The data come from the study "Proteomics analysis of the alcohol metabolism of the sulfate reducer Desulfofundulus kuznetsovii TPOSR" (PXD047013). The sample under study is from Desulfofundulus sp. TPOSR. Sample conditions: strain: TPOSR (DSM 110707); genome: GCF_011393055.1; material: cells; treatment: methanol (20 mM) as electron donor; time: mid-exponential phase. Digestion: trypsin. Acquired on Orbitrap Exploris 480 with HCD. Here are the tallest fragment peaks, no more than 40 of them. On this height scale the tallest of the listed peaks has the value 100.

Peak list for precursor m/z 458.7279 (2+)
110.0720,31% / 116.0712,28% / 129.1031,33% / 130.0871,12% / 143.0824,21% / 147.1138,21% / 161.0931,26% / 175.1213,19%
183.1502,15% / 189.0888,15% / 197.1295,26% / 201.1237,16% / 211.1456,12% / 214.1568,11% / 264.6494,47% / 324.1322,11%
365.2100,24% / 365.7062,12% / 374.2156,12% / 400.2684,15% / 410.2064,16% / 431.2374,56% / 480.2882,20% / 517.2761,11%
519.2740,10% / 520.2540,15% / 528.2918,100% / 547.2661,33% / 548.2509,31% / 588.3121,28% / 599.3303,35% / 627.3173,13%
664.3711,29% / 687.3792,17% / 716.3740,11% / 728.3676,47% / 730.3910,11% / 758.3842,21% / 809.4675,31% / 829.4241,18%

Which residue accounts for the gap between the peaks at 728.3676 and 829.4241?
Delta = 101.0565; match: threonine (T) (residue mass 101.0477).

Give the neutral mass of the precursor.
With 1.00728 as the proton mass, (m/z − 1.00728) × 2 = 915.441 Da.

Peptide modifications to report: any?
Yes, specifically oxidation on M4.

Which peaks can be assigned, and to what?
- 147.1138: y1+
- 480.2882: y4+
- 627.3173: y5+
- 728.3676: y6+
- 829.4241: y7+
- 189.0888: b2+
- 129.1031: y1-H2O+
- 130.0871: y1-NH3+
- 664.3711: y6-CH4SO+
- 161.0931: a2+

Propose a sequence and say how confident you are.
STTM(ox)YGLK - 99%

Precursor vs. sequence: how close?
m/z calculated: 458.7259. Resulting error: +4.4 ppm.

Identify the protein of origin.
Sulfite reductase (GFC01_10415, A0A6N7IRE7, Desulfofundulus thermobenzoicus), residues 61 to 68 (shared; other genes: 1).